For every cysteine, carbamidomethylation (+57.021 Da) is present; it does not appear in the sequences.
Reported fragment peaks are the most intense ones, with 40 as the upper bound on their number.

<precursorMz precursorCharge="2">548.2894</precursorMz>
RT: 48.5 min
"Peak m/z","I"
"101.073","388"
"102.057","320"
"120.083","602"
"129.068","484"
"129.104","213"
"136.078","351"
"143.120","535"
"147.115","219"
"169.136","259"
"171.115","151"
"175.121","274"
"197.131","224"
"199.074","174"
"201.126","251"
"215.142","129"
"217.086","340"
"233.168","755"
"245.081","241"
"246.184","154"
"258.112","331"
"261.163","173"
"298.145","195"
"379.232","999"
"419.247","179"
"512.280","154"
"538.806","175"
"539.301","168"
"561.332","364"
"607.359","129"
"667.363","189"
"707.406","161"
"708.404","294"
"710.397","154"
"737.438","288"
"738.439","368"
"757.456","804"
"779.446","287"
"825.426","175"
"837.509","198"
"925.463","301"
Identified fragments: y1 at 175.121, y3 at 419.247, y5 at 667.363, y8 at 925.463, b2 at 171.115, a2 at 143.120, immonium F at 120.083
Peptide call: GIGNSTFPFR [0.90]
Monoisotopic mass: 1094.5509 Da; Neutral mass: 1094.564 Da; Order taken from the database: G1-I2, G3-S5, T6-F7, P8-F9

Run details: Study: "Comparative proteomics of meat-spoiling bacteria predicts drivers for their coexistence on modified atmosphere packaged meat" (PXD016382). Sample conditions: material: bacterial cells; medium: meat simulation medium; time: exponential growth phase. Digestion protease: trypsin. The instrument in this experiment was Q Exactive HF-X; ions were fragmented by HCD.